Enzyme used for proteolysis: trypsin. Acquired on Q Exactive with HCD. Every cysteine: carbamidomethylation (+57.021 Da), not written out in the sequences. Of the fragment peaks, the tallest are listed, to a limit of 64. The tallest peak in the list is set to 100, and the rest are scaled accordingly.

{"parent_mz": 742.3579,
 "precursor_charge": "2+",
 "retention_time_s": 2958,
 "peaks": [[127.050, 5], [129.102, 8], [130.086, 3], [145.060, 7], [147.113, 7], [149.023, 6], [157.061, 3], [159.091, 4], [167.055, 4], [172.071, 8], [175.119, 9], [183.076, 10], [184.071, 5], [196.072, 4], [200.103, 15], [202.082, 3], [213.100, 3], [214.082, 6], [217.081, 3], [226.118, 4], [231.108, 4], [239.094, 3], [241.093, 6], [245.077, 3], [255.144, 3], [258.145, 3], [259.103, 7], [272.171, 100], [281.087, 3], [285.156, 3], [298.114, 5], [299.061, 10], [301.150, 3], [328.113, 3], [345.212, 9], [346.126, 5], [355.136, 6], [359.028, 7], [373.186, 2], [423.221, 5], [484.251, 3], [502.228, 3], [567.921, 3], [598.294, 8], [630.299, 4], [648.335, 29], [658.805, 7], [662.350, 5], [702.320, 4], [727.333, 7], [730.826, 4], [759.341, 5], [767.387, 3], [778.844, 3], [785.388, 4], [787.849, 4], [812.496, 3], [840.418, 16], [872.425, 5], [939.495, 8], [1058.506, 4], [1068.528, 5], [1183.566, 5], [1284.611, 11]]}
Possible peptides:
  AQTN[+0.9840]EVLENPDPR	99%
Modified residues: deamidation on N4
Formula: C61H98N18O25
Monoisotopic mass: 1482.6951 Da
Precursor error: +4.2 ppm
Explained intensity: 48%
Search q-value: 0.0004
Order taken from the database: A1-Q2, P10-D11
Peak annotations: [(175.119, "y1"), (183.076, "b2-NH3"), (200.103, "b2"), (217.081, "internal TN[+0.9840]"), (245.077, "internal N[+0.9840]E"), (255.144, "y2-NH3"), (272.171, "y2"), (301.150, "b3"), (328.113, "internal TN[+0.9840]E-H2O"), (346.126, "internal TN[+0.9840]E"), (484.251, "y4"), (598.294, "y5"), (727.333, "y6"), (840.418, "y7"), (939.495, "y8"), (1068.528, "y9"), (1183.566, "y10"), (1284.611, "y11")]